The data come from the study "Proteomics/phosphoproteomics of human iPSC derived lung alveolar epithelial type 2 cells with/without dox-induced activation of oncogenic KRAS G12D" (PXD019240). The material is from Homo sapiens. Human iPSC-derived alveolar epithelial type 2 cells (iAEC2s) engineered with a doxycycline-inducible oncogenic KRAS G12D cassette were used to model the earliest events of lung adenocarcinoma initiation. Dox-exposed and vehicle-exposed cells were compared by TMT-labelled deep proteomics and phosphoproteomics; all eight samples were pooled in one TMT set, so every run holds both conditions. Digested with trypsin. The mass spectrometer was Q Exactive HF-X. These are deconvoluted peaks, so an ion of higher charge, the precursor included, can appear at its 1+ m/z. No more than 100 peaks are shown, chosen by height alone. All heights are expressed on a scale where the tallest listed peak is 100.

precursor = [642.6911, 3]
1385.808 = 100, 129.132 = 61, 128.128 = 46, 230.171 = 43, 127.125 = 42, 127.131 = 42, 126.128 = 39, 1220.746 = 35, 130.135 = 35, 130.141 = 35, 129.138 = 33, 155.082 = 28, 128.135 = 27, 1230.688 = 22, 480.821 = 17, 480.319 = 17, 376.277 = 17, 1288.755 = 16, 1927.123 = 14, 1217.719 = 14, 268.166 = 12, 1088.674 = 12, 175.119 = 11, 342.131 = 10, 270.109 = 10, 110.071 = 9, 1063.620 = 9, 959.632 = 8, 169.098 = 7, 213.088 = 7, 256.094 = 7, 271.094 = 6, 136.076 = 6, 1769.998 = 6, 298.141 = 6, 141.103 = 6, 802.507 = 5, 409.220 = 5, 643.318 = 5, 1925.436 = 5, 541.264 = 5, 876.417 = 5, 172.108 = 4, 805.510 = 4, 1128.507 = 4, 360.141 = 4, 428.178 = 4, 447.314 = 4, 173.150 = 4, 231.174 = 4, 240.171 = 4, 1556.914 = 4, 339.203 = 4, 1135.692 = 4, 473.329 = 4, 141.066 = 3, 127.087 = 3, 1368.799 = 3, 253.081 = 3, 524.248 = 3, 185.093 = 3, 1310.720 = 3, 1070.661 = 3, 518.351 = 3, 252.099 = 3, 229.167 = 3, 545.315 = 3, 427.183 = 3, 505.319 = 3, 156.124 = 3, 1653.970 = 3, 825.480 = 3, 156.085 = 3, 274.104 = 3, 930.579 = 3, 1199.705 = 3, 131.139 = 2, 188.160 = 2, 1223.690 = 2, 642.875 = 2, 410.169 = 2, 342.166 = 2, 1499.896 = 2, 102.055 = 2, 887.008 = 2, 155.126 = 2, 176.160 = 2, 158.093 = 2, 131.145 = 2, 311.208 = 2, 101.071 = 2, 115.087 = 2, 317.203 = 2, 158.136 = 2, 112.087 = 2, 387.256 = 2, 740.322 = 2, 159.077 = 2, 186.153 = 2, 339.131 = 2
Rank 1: ASDPGLPAEEPK[TMT6plex]EK[TMT6plex], probability 0.99
Share of listed intensity explained: 68%; Backbone bonds with an ion: 10 of 13; Source protein: Multifunctional protein CAD (CAD, P27708); Species: Homo sapiens
Peaks accounted for: 102.055: immonium E, 126.128: tag reporter, 127.125: tag reporter, 127.131: tag reporter, 128.128: tag reporter, 128.135: tag reporter, 129.132: tag reporter, 129.138: tag reporter, 130.135: tag reporter, 130.141: tag reporter, 131.139: tag reporter, 131.145: tag reporter, 141.066: b(2)-H2O, 159.077: b(2), 230.171: intact tag, 231.174: intact tag isotope, 256.094: b(3)-H2O, 268.166: PGL internal, 270.109: DPG internal, 274.104: b(3), 298.141: PAE internal, 339.203: GLPA internal, 376.277: y(1), 410.169: b(5)-H2O, 427.183: PAEE internal, 428.178: b(5), 480.319: y(4)++, 480.821: y(4)++ isotope, 505.319: y(2), 541.264: b(6), 959.632: y(4), 1070.661: y(5)-H2O, 1088.674: y(5), 1199.705: y(6)-H2O, 1217.719: y(6), 1288.755: y(7), 1385.808: y(8)